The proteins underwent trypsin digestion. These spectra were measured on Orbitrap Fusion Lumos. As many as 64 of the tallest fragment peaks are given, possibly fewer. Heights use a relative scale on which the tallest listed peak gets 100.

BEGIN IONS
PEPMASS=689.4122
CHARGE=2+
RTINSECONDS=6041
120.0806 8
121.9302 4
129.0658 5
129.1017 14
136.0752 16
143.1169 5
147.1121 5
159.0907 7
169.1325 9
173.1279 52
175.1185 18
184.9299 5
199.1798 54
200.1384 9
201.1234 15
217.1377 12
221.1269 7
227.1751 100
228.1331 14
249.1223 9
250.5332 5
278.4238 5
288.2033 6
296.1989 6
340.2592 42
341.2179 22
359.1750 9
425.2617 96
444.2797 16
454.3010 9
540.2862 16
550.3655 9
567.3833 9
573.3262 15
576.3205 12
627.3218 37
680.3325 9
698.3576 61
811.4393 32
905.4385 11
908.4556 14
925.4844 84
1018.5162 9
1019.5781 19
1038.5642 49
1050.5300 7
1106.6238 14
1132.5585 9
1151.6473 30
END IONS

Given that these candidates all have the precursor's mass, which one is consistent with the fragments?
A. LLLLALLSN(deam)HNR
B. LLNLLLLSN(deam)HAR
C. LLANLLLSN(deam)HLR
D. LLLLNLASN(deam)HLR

Which one? D, LLLLNLASN(deam)HLR.

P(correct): 99%
Fragment assignments: y1 = 175.1185, y2 = 288.2033, y3 = 425.2617, y4 = 540.2862, y5 = 627.3218, y6 = 698.3576, y7 = 811.4393, y8 = 925.4844, y9 = 1038.5642, y10 = 1151.6473, y10(2+) = 576.3205, b2 = 227.1751, b3 = 340.2592, b5 = 567.3833, y8-17 = 908.4556, b5-17 = 550.3655, a2 = 199.1798, internal-LN-28 = 200.1384, internal-LN = 228.1331, internal-LLN = 341.2179, internal-LLLN = 454.3010